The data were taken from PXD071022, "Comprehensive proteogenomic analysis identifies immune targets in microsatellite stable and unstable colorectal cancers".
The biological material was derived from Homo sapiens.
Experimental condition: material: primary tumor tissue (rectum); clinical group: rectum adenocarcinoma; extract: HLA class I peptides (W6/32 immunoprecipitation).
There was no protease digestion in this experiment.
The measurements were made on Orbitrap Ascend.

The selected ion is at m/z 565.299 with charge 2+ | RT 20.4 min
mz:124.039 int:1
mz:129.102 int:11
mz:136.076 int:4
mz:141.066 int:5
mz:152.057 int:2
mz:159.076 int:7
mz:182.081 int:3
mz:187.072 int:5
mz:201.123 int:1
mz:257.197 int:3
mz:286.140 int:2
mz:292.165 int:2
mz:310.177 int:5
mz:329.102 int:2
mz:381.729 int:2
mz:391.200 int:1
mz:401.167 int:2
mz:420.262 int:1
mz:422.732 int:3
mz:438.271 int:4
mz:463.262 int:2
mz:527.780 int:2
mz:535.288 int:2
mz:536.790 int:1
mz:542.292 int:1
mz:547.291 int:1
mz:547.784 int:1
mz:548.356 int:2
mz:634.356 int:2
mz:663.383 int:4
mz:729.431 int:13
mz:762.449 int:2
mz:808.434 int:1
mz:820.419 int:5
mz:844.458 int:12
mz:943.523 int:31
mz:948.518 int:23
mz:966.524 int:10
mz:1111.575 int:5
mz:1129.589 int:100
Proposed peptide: GEVDYKKKY
Chance of being right: 99%
Chemical formula: C52H80N12O16
Monoisotopic mass: 1128.5815 Da
Bond coverage: 7 of 8
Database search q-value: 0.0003
From protein: INO80 complex subunit E (INO80E, Q8NBZ0)
Position in protein: 7-15
Matched peaks: 1129.589 is prec, 943.523 is y7, 948.518 is b8, 729.431 is y5, 844.458 is y6, 159.076 is a2, 187.072 is b2, 820.419 is b7, 310.177 is y2, 136.076 is imm(Y), 438.271 is y3, 257.197 is internal KK, 422.732 is y6^2, 182.081 is y1, 292.165 is y2-H2O, 535.288 is internal DYKK, 286.140 is b3, 401.167 is b4, 527.780 is y8-H2O^2, 548.356 is y4-H2O, 463.262 is y7-H2O^2, 536.790 is y8^2, 420.262 is y3-H2O